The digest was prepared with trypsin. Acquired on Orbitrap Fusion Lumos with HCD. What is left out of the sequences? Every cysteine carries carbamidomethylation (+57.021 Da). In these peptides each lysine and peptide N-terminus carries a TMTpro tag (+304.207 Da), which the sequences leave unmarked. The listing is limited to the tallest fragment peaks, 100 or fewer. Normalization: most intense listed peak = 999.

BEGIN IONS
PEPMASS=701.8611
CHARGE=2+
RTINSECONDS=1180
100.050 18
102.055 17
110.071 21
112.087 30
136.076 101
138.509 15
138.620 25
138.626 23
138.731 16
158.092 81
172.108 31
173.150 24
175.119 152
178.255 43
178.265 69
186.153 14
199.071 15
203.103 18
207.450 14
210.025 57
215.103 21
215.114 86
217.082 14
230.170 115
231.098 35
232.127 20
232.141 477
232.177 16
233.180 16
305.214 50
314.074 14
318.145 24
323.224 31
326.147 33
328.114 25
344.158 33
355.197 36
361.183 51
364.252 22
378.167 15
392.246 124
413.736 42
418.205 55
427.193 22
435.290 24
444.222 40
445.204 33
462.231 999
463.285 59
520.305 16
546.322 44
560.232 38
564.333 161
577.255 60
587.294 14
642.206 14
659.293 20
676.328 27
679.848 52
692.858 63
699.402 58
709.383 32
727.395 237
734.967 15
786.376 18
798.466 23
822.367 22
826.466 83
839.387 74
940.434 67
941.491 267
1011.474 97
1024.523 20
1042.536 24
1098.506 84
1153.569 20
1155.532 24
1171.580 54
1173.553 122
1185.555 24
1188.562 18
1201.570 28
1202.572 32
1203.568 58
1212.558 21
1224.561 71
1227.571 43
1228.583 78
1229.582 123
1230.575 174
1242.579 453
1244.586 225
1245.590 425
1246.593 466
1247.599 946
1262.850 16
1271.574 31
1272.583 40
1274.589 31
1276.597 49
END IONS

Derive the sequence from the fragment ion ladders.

At charge 2+, a precursor m/z of 701.8611 gives a neutral mass of 1401.708 Da.

y ladder (C-terminus first), start = water + proton (19.018):
y1 175.119: +156.101 = R
y2 232.141: +57.022 = G
y3 361.183: +129.042 = E
y4 462.231: +101.048 = T
y5 577.255: +115.024 = maybe D
y6 676.328: +99.073 = V
y7 839.387: +163.059 = Y
y8 940.434: +101.047 = T
y9 1011.474: +71.040 = A
Whole peptide (MH+) minus the last y ion: 391.24 = S with the terminal +304.21

b series, N-terminal residue first, counted from a proton (1.007):
b1 392.246: +391.239 = S with the terminal +304.21
b2 463.285: +71.039 = A
b3 564.333: +101.048 = T
b4 727.395: +163.062 = Y
b5 826.466: +99.071 = V
b6 941.491: +115.025 = maybe D
b7 1042.536: +101.045 = T
b8 1171.580: +129.044 = E
Delta (MH+ - H2O - last b): 213.12 = a gap, perhaps G + R, or N + V

Together the steps give SATYV<gap 115.025>TEGR, with each open stretch written as its mass.

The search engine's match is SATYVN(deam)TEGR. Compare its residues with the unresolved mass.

115.025 Da is N(deam), whose residues add up to 115.027.
Total: 1401.706 Da calculated, 1401.708 Da from the precursor.

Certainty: very high
Assignments: {"immonium E": 102.055, "immonium R-NH3": 112.087, "immonium Y": 136.076, "y1-NH3": 158.092, "y1": 175.119, "internal N(deam)T-H2O": 199.071, "internal TE-CO": 203.103, "internal VN(deam)": 215.103, "y2-NH3": 215.114, "internal N(deam)T": 217.082, "internal TE": 231.098, "y2": 232.141, "tag ion": 305.214, "y3-NH3": 344.158, "y3": 361.183, "a1": 364.252, "internal YVN(deam)": 378.167, "b1": 392.246, "a2": 435.290, "y4-H2O": 444.222, "y4-NH3": 445.204, "y4": 462.231, "b2": 463.285, "b3-H2O": 546.322, "y5-NH3": 560.232, "b3": 564.333, "y5": 577.255, "y6-NH3": 659.293, "y6": 676.328, "precursor-H2O^2+": 692.858, "a4": 699.402, "b4-H2O": 709.383, "b4": 727.395, "a5": 798.466, "y7-NH3": 822.367, "b5": 826.466, "y7": 839.387, "y8": 940.434, "b6": 941.491, "y9": 1011.474, "b7-H2O": 1024.523, "b7": 1042.536, "b8-H2O": 1153.569, "b8": 1171.580}